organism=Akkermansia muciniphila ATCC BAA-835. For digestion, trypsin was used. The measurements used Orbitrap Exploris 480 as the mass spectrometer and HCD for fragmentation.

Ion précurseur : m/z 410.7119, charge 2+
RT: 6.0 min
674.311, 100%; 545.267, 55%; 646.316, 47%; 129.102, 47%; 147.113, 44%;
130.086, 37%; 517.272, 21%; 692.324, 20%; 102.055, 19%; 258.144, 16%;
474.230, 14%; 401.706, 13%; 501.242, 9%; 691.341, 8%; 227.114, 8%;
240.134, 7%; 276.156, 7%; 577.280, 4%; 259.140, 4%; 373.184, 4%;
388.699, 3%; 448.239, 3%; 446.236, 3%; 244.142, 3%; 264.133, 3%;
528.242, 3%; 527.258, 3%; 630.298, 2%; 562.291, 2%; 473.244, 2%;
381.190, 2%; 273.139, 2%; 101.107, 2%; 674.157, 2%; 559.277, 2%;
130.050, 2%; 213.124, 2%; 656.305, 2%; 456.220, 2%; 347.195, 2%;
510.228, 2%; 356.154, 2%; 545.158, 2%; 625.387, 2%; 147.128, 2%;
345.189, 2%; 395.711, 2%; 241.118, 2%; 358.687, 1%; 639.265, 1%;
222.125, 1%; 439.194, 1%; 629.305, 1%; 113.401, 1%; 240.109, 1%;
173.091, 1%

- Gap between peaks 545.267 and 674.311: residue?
  Subtraction gives 129.044, which matches the residue mass of glutamate (E) (129.043).

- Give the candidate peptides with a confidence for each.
  SRETAEK (prob. 0.99)

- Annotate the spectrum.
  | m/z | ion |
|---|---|
| 101.107 | immonium K |
| 102.055 | immonium E |
| 129.102 | y_1-H2O |
| 130.086 | y_1-NH3 |
| 147.113 | y_1 |
| 173.091 | int. TA |
| 227.114 | b_2-NH3 |
| 244.142 | b_2 |
| 258.144 | y_2-H2O |
| 264.133 | b_5-H2O++ |
| 273.139 | b_5++ |
| 276.156 | y_2 |
| 345.189 | a_3 |
| 347.195 | y_3 |
| 356.154 | b_3-NH3 |
| 358.687 | y_6-NH3++ |
| 373.184 | b_3 |
| 401.706 | precursor-H2O++ |
| 446.236 | a_4 |
| 448.239 | y_4 |
| 456.220 | b_4-H2O |
| 474.230 | b_4 |
| 517.272 | a_5 |
| 527.258 | b_5-H2O |
| 528.242 | b_5-NH3 |
| 545.267 | b_5 |
| 559.277 | y_5-H2O |
| 577.280 | y_5 |
| 646.316 | a_6 |
| 656.305 | b_6-H2O |
| 674.311 | b_6 |

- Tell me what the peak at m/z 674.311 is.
  mz=674.311; ion=b_6; description=the first 6 residues (SRETAE), charge 1+

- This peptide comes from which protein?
  succinate dehydrogenase (Amuc_0985, B2UQS9), residues 306 to 312.

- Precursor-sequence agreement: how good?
  A theoretical m/z of 410.7116 puts the error at +0.7 ppm.